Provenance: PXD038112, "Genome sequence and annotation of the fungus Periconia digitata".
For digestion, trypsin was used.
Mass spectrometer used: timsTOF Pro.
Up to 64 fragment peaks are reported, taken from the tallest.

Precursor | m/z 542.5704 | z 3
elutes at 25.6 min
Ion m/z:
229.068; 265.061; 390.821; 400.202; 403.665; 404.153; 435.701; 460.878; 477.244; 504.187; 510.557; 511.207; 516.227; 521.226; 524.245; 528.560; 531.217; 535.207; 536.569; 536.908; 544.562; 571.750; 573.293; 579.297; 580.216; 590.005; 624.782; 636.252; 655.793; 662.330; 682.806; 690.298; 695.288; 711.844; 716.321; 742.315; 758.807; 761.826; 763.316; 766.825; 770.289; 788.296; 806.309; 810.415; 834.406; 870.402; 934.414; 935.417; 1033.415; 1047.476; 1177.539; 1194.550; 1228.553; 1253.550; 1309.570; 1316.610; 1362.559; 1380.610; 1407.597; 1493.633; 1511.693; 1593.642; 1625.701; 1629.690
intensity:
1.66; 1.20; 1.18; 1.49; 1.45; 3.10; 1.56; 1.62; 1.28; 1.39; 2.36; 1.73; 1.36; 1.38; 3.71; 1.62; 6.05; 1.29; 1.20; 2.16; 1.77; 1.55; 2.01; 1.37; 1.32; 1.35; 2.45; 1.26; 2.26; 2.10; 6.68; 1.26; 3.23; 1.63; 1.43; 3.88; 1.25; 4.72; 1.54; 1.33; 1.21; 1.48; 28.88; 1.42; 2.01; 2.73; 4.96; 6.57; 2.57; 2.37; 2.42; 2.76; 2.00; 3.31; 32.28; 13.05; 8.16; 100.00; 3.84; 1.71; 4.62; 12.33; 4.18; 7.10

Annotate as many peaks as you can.
580.216 is y4, 806.309 is y6 +PE, 403.665 is y6^2, 934.414 is y7 +K, 1047.476 is y8 +I, 524.245 is y8^2, 1194.550 is y9 +F, 1309.570 is y10 +D, 1380.610 is y11 +A, 460.878 is y11^3, 1511.693 is y12 +M, 1493.633 is b12, 788.296 is y6-H2O, 870.402 is y7-CH4SO, 1177.539 is y9-NH3, 1316.610 is y11-CH4SO, 229.068 is b2-NH3, 536.569 is precursor-H2O^3, 536.908 is precursor-NH3^3, 1625.701 is precursor

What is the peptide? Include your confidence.
1. NMADFIKPEYM[Oxidation]HN | 98%